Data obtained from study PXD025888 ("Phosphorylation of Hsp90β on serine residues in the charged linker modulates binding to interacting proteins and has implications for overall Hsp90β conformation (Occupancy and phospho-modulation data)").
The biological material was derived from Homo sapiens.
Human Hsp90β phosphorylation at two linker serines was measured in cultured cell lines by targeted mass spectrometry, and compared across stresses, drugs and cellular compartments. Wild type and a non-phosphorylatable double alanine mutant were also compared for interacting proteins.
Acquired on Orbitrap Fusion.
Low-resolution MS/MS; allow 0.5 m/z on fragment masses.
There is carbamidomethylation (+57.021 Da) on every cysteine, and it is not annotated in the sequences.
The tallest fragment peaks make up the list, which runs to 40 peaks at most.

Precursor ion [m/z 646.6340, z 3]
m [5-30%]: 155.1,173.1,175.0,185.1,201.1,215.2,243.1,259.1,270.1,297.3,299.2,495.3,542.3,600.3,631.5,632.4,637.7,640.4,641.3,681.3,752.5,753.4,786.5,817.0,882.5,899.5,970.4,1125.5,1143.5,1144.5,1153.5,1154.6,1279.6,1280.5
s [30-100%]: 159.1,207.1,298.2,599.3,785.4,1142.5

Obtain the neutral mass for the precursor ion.
It comes to 1936.880 Da, via (m/z − 1.00728) × 3.

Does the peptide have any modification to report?
Yes. Modification(s): a heavy SILAC label on R17.

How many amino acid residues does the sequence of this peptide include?
The peptide is 17 residues long.

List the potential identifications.
  SSLEELHGDANWGEDLR[Label:13C(6)15N(4)] (confident, 99%)

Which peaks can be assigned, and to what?
y_2 298.2, y_5 599.3, Imm-W 159.1, y_6 785.4, y_10 1142.5, y_3^2+ 207.1, y_11^2+ 640.4, b_2 175.0, y_6 isotope 786.5, y_1 185.1, y_5 isotope 600.3, y_10 isotope 1143.5, a_11 or y_10-17 1125.5, y_8 970.4, b_3-18 270.1, b_11 1153.5, y_13-18^2+ 752.5, y_15^2+ 882.5, b_11 isotope 1154.6, y_4 542.3, y_7 899.5, y_14-18^2+ 817.0, y_11 1279.6

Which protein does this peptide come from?
SUN domain-containing protein 2 (SUN2, Q9UH99), residues 84 to 100.

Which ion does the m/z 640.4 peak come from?
The annotation at m/z 640.4 is y_11^2+, which stands for the last 11 residues (HGDANWGEDLR), charge 2+.